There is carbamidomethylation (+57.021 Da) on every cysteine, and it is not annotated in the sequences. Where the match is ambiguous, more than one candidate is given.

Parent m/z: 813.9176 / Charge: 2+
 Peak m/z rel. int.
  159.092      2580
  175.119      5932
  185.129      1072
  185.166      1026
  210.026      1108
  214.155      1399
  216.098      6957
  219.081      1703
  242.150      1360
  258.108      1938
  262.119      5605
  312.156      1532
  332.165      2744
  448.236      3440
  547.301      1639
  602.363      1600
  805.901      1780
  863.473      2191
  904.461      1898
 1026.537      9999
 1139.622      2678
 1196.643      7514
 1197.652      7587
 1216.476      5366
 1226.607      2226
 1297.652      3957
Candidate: TNSQGIYNFLNLSR
Match confidence: 0.99
Mods: none
Chemical formula: C71H111N21O23
Error: +2.8 ppm
Bonds covered: 7 of 13
Protein match: SD-repeat containing protein B domain-containing protein (THAPSDRAFT_25897, B8CGM4)
Position in protein: 587-600
Order not fixed by the main ion series: T1-N2, S3-Q4, N8-F9, L10-S13
Assignments: y8 (1026.537); y10 isotope (1197.652); y10 (1196.643); b2 (216.098); y1 (175.119); NF internal (262.119); y9 (1139.622); y7 (863.473); y5 (602.363)

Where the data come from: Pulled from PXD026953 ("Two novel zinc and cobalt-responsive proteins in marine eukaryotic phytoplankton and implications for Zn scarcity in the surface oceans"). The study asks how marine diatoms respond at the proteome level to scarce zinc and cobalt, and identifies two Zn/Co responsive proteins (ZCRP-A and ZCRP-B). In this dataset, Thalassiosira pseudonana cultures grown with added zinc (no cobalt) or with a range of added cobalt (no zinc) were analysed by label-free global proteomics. Conditions of this sample: organism: Thalassiosira pseudonana; strain: CCMP1335; material: whole cells; treatment: cobalt added (no zinc); time: log phase; medium: EDTA-buffered trace metal seawater medium. Proteins were digested with trypsin. The experiment used Q Exactive as its mass spectrometer.